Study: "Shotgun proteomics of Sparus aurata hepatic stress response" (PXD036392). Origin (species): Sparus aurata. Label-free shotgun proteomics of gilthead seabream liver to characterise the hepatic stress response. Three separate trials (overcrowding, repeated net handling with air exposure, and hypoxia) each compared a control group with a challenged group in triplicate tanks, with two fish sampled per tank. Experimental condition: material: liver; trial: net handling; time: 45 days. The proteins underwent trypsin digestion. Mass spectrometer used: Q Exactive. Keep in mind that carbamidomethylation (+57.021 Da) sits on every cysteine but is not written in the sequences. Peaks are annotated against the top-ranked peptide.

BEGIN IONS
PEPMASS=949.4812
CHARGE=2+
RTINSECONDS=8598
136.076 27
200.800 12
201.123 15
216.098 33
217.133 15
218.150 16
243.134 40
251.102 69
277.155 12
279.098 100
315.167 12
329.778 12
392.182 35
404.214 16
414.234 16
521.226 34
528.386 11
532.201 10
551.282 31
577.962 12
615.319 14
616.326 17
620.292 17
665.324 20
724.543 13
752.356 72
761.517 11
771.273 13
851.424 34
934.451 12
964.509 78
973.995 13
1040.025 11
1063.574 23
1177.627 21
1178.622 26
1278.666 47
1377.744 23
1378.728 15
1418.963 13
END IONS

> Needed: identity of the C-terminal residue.
That is lysine (K).

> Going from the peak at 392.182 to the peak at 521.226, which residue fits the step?
Gap: 129.044 | Match: glutamate (E) | Residue mass: 129.043

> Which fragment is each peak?
218.15 (y2) | 404.21 (y4) | 551.28 (y5) | 665.32 (y6) | 752.36 (y7) | 851.42 (y8) | 964.51 (y9) | 1063.57 (y10) | 1177.63 (y11) | 1278.67 (y12) | 1377.74 (y13) | 279.10 (b2) | 392.18 (b3) | 521.23 (b4) | 620.29 (b5) | 934.45 (b8) | 201.12 (y2-NH3) | 251.10 (a2) | 216.10 (int TN) | 243.13 (int LE) | 277.16 (int YL) | 315.17 (int VTN) | 414.23 (int VTNV) | 136.08 (Imm-Y) | 1178.62 (y11 M+1)

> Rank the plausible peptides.
DYLEVTNVIVSNFGEAK - 99%